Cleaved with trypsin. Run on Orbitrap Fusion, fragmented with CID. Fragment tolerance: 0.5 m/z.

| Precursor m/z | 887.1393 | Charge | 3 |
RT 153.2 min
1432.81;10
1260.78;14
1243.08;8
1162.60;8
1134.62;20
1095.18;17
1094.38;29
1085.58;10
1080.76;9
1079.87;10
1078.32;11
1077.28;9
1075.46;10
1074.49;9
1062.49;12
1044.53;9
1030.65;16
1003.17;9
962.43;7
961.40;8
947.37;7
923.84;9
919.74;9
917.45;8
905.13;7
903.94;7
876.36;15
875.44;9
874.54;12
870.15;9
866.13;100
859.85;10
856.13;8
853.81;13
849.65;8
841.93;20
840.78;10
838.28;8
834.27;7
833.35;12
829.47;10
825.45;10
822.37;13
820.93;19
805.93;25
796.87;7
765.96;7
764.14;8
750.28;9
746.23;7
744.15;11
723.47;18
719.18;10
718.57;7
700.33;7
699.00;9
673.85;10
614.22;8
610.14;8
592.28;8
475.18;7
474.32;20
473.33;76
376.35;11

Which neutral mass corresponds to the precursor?
The value is 2658.396 Da, the product of (m/z − 1.00728) and 3.

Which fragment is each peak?
y1 +K[+229.1629]: 376.35
y2 +P: 473.33
y4 +LH: 723.47
y5 +V: 822.37
y11 2+: 750.28
b4: 718.57
b5 +D: 833.35
b6 +Q: 961.40
b7 +L: 1074.49
b9 +SV: 1260.78
b11 +GD: 1432.81
b14 2+ +FEE: 919.74
b17 2+ +VLH: 1094.38
y14-H2O 2+: 905.13
y3 or y14 3+: 610.14
y2 13C: 474.32
b5 13C: 834.27

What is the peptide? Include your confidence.
1) [+229.1629]-DM[+15.9949]LLDQLSVGDFEEVLHPK[+229.1629] (near certain)

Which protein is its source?
Highly reducing polyketide synthase sdnO (PAPYR_8743, A0ABQ8UFG9), residues 2617 to 2635.

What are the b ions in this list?
b4, b5, b6, b7, b9, b11, b14 and b17.

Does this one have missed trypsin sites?
None.